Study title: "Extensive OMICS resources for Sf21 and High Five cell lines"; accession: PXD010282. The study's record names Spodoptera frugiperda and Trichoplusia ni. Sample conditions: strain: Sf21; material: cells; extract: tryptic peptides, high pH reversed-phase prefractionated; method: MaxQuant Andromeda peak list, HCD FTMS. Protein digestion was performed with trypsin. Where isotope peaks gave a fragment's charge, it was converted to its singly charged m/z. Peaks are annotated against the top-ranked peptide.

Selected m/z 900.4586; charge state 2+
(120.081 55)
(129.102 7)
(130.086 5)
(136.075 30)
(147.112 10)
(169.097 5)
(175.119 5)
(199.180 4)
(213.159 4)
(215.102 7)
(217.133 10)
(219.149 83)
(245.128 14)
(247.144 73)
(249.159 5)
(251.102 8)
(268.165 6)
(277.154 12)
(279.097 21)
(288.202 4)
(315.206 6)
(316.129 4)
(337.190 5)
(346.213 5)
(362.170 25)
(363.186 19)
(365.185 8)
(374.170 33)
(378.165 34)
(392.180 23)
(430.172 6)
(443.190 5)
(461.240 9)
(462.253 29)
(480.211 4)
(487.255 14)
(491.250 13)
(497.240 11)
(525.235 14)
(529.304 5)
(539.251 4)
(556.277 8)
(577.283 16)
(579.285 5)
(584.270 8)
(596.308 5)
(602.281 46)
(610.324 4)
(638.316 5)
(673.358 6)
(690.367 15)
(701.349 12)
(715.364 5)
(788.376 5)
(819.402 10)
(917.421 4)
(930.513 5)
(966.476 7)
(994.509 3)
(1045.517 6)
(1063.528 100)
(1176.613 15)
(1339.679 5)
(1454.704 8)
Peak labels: 120.08 is immonium F, 129.10 is y1-H2O, 130.09 is y1-NH3, 136.08 is immonium Y, 147.11 is y1, 215.10 is int. VD, 217.13 is int. PF-CO, 219.15 is a2, 245.13 is int. PF, 247.14 is b2, 249.16 is int. YL-CO, 251.10 is int. DY-CO, 277.15 is int. YL, 279.10 is int. DY, 346.21 is b3, 362.17 is int. FVD, 363.19 is y3, 374.17 is int. PFE, 378.17 is int. VDY, 392.18 is int. DYL, 461.24 is b4, 462.25 is y4, 487.26 is int. LPFE, 491.25 is int. VDYL, 525.24 is int. FVDY, 577.28 is y5, 602.28 is int. PFELD, 690.37 is y6, 701.35 is int. PFELDV, 819.40 is y7, 966.48 is y8, 1045.52 is y9-H2O, 1063.53 is y9, 1176.61 is y10, 1339.68 is y11, 1454.70 is y12
First choice: VFVDYLPFELDVSEK
Certainty: secure
Elemental formula: C86H126N16O26 | Monoisotopic mass: 1798.9029 Da | Explained intensity: 84% | Precursor neutral mass: 1798.903 Da | Order taken from the database: V1-F2, S13-E14